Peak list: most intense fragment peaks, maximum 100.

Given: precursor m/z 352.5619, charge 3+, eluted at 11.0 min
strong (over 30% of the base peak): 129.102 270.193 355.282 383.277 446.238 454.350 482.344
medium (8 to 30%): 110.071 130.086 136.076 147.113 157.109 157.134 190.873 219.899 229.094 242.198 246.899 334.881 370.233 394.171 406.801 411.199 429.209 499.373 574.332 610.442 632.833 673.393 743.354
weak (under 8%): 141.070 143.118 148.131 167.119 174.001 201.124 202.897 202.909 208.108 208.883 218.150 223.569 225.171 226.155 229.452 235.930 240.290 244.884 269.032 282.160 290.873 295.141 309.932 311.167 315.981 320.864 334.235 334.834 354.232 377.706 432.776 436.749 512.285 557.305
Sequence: RIIVKNNAK [99%]
Precursor error: +2.6 ppm
Matched intensity: 61%
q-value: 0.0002
Measured neutral mass: 1054.664 Da
Stretches of unproven order: R1-I2
Fragment assignments: 129.102 = y1-18 | 130.086 = y1-17 | 147.113 = y1 | 201.124 = y2-17 | 218.150 = y2 | 229.094 = internal NN | 242.198 = a2 | 270.193 = b2 | 354.232 = b6-17^2 | 355.282 = a3 | 383.277 = b3 | 429.209 = y4-17 | 446.238 = y4 | 454.350 = a4 | 482.344 = b4 | 557.305 = y5-17 | 574.332 = y5 | 610.442 = b5

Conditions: The sample is from Homo sapiens. The sample: material: primary tumor tissue (colon); clinical group: gastrointestinal stromal tumor; extract: HLA class I peptides (W6/32 immunoprecipitation). These peptides were analyzed without prior protease digestion. Run on Orbitrap Ascend.